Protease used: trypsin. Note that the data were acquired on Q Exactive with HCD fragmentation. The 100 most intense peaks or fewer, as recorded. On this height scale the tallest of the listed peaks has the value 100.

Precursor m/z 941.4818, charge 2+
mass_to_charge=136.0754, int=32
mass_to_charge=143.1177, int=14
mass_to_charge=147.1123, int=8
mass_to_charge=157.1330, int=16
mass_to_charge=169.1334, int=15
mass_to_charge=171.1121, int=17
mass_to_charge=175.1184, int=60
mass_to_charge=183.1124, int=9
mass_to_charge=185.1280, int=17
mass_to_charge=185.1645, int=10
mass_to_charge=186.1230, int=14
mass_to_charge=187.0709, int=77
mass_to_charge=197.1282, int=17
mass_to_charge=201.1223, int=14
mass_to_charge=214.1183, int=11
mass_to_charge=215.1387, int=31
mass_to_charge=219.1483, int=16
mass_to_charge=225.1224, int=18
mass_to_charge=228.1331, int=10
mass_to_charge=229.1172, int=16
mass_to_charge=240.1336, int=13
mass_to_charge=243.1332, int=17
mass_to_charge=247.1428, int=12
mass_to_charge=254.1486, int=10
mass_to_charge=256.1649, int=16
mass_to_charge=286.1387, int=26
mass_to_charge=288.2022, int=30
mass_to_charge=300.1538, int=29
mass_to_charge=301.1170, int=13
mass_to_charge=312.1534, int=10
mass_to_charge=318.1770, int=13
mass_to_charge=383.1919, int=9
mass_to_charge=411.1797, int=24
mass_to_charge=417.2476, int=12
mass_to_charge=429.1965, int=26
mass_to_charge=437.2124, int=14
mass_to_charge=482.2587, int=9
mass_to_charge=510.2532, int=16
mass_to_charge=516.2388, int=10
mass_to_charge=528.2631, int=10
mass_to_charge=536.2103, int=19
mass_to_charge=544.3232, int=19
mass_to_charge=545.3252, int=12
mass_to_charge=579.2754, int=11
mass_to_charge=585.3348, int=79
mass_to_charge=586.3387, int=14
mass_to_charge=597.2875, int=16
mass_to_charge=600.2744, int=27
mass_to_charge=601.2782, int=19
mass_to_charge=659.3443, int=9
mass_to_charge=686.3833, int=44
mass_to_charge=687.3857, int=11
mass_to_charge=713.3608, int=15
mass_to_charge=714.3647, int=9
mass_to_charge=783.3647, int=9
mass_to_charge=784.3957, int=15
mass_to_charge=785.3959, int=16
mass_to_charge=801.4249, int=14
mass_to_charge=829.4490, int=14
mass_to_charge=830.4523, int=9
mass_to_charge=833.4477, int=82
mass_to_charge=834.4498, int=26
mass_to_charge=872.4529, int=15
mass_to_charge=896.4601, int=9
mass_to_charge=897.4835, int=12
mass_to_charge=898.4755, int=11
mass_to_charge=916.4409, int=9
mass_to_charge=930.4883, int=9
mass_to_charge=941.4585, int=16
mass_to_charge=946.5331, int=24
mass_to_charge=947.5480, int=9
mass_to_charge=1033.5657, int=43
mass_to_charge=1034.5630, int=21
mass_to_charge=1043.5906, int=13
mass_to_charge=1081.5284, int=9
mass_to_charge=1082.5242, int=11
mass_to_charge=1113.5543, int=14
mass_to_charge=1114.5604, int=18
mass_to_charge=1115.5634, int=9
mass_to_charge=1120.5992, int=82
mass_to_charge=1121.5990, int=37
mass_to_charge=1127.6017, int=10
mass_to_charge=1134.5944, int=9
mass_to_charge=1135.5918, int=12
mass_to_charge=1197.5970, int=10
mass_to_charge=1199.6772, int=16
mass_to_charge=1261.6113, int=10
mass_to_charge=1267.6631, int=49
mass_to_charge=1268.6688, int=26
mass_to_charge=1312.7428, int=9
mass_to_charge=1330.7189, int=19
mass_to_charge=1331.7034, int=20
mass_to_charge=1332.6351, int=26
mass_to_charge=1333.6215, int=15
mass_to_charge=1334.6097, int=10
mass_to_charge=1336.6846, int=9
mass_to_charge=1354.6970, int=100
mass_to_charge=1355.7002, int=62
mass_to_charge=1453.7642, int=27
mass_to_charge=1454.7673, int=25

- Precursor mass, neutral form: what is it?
  1880.949 Da; that is (m/z − 1.00728) times 2.

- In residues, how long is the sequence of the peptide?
  Peptide length = 17 residues.

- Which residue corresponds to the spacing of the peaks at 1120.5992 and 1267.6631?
  Subtraction gives 147.0639, which matches the residue mass of phenylalanine (F) (147.0684).

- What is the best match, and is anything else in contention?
  ELGEVSFSSIFTPAELR [secure]

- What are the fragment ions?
  143.1177: internal LG-CO; 171.1121: internal LG; 175.1184: y1; 183.1124: internal SI-H2O; 187.0709: internal GE; 201.1223: internal SI; 215.1387: a2; 225.1224: b2-H2O; 229.1172: internal EV; 243.1332: b2; 286.1387: internal GEV; 288.2022: y2; 300.1538: b3; 417.2476: y3; 429.1965: b4; 510.2532: b5-H2O; 528.2631: b5; 585.3348: y5; 586.3387: y5 isotope; 597.2875: b6-H2O; 686.3833: y6; 687.3857: y6 isotope; 833.4477: y7; 834.4498: y7 isotope; 946.5331: y8; 1033.5657: y9; 1034.5630: y9 isotope; 1120.5992: y10; 1121.5990: y10 isotope; 1267.6631: y11; 1268.6688: y11 isotope; 1336.6846: y12-H2O; 1354.6970: y12; 1355.7002: y12 isotope; 1453.7642: y13; 1454.7673: y13 isotope

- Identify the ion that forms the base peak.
  The signal at m/z 1354.6970 corresponds to y12, namely the last 12 residues (SFSSIFTPAELR), charge 1+.

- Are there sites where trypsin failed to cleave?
  No.

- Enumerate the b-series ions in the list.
  b2, b3, b4 and b5.